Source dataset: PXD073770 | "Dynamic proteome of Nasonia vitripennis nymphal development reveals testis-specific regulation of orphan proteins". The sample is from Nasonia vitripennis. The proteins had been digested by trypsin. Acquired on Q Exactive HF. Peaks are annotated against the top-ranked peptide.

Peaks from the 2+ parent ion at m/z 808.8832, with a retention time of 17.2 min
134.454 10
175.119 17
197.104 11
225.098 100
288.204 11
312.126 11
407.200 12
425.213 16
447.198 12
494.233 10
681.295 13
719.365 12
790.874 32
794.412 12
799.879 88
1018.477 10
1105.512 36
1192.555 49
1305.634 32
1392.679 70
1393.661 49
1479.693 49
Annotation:
mz,ion
175.119,y1
197.104,a2
225.098,b2
288.204,y2
312.126,b3
407.200,b4-H2O
425.213,b4
494.233,b5-H2O
719.365,y6
799.879,precursor-H2O²⁺
1018.477,y9
1105.512,y10
1192.555,y11
1305.634,y12
1392.679,y13
1479.693,y14
Assignment: HSSLSSNNASSQELR
Est. probability: 99%
Molecular formula: C63H105N23O27 | Calculated monoisotopic mass: 1615.7550 Da | Share of listed intensity explained: 81% | Bond coverage: 9 of 14 | Protein: phenylalanine--tRNA ligase (100124102, A0A7M7G8T4) | Residues: 563-577 | Protein's organism: Nasonia vitripennis | Precursor neutral mass: 1615.752 Da | Stretches of unproven order: N7-A9, S10-E13